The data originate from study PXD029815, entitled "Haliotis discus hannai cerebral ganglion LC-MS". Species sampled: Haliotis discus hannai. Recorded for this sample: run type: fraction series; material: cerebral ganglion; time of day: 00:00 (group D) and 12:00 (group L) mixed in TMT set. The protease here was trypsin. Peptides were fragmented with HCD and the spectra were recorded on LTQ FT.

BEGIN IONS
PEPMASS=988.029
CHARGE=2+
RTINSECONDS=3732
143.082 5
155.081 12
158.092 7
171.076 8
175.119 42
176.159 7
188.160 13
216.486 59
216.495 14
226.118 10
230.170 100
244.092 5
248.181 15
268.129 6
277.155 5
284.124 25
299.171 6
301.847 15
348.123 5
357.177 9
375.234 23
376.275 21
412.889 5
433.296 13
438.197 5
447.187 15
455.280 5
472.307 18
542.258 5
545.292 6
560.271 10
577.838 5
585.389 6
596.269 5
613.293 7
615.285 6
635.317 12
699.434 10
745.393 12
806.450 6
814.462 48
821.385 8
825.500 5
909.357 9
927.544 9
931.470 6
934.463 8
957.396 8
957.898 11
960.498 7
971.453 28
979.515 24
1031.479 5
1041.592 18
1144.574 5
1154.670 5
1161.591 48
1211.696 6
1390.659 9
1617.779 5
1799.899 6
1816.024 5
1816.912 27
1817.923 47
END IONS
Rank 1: K(tmt)NLNDLNLGEMESLR (prob. 0.80) or (tmt)-KNLNDLNLGEMESLR (prob. 0.20)
Protein match: Hemocyanin type 1 (A0A7R6RYX0)
Location: 1277-1291
Explained peaks for the leading candidate: {"175.119": "y1 +R", "375.234": "y3 +SL", "635.317": "y5 +ME", "821.385": "y7 +GE", "934.463": "y8 +L", "1161.591": "y10 +LN", "1390.659": "y12 +ND", "1617.779": "y14 +NL", "472.307": "b2 +K(tmt)N", "585.389": "b3 +L", "699.434": "b4 +N", "814.462": "b5 +D", "927.544": "b6 +L", "1041.592": "b7 +N", "1154.670": "b8 +L", "577.838": "b8(2+)", "1211.696": "b9 +G", "158.092": "y1-NH3", "1031.479": "y9-NH3", "1144.574": "y10-NH3", "455.280": "b2-NH3", "979.515": "prec-NH3(2+)", "348.123": "int. MES", "230.170": "whole tag"}